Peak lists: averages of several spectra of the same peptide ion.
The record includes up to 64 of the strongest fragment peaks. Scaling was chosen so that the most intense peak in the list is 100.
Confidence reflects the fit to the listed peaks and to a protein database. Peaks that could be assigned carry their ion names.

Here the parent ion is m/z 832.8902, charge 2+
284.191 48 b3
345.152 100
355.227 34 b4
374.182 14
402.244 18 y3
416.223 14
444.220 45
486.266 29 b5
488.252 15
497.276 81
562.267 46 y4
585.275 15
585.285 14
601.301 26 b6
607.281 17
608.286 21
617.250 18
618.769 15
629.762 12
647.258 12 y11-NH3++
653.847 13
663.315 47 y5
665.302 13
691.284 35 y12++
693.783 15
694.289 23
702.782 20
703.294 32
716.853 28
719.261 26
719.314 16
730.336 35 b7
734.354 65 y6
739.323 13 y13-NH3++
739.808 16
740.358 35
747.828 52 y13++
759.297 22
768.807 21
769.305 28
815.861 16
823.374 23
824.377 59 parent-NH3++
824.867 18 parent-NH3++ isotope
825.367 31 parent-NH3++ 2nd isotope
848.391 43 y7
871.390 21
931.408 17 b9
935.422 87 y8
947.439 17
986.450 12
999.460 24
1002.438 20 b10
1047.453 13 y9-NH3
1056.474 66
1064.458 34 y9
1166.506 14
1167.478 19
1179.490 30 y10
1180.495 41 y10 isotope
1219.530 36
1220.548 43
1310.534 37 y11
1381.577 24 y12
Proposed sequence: GILAMDESNATC(+57.02)GK(+42.01)R
Assignment confidence: very high
PTMs: carbamidomethylation on C12 and acetylation on K14
Chemical formula: C66H113N21O25S2

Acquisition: The material is from Zea mays. Fragmentation was done with CID.